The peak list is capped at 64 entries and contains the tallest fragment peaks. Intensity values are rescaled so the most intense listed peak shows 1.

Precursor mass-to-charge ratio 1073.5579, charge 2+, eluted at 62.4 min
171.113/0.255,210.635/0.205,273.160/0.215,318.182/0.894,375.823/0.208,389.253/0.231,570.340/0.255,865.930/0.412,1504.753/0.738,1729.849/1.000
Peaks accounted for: 570.340 y5, 1504.753 y13, 1729.849 y16, 171.113 b2, 318.182 b3
Assignment: VAFVPGAPFFAENQTPNAIR (0.90)
PTMs: none | Formula: C100H148N26O27 | Mass error: +0.2 ppm | Protein match: Aminotransferase class I family protein (CCNA_02244, A0A0H3C9C3) | Residues the ladder does not order: V1-A2, P5-A7, P8-T15, P16-R20

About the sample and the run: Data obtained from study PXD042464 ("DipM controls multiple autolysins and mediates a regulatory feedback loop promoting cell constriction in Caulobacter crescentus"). Source species: Caulobacter vibrioides. Recorded for this sample: strain: NA1000 derivative; material: cells; extract: anti-FLAG co-immunoprecipitation after formaldehyde crosslinking. Protein digestion was performed with trypsin. Fragmentation by HCD; spectra measured on Q Exactive Plus.